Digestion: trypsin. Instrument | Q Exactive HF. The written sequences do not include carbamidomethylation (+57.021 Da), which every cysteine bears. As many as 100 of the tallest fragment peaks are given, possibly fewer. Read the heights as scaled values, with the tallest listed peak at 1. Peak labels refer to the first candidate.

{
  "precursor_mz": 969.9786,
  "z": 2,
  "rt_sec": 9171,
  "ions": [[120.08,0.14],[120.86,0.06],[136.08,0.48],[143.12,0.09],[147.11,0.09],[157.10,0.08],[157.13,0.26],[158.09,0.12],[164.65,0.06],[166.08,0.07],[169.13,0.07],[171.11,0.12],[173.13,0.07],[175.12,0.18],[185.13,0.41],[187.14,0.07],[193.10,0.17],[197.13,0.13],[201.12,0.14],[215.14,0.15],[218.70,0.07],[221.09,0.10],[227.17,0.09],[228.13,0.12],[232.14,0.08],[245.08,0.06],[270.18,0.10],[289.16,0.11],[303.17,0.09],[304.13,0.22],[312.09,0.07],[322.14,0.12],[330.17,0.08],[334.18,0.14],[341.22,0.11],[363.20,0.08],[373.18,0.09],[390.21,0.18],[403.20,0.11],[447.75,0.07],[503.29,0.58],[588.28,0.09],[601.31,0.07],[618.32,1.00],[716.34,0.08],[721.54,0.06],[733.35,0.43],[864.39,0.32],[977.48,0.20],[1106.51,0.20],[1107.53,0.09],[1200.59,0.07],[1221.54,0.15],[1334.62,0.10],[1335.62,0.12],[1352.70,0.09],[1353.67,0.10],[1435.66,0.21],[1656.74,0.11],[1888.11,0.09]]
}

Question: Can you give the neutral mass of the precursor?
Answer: Take the m/z, subtract 1.00728, multiply what remains by 2, and you get 1937.943 Da.

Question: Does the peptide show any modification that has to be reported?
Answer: Yes, this peptide carries deamidation on N12.

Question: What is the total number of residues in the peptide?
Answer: 18 amino acid residues.

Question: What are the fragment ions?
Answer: imm(Y) at 136.08; internal-AV-CO at 143.12; internal-VG at 157.10; a2+ at 157.13; y1-NH3+ at 158.09; internal-AV at 171.11; y1+ at 175.12; b2+ at 185.13; internal-TL-CO at 187.14; internal-GY-CO at 193.10; internal-TL-H2O at 197.13; internal-TL at 215.14; internal-GY at 221.09; internal-AVG at 228.13; y2+ at 232.14; internal-DE at 245.08; y3+ at 289.16; internal-GYT-H2O at 304.13; internal-GYT at 322.14; internal-TLD at 330.17; b4+ at 341.22; y4-NH3+ at 373.18; y4+ at 390.21; y5+ at 503.29; y6+ at 618.32; y7+ at 733.35; y8+ at 864.39; y9+ at 977.48; y10+ at 1106.51; y11+ at 1221.54; y12+ at 1334.62; y12+ isotope at 1335.62; y13+ at 1435.66

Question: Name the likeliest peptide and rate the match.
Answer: {"LAVGYTLDELMN(+0.98)DITGGR": "99%"}

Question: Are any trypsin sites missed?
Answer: No missed cleavages.

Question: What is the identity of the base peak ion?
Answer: The annotation at m/z 618.32 is y6+, which stands for the last 6 residues (DITGGR), charge 1+.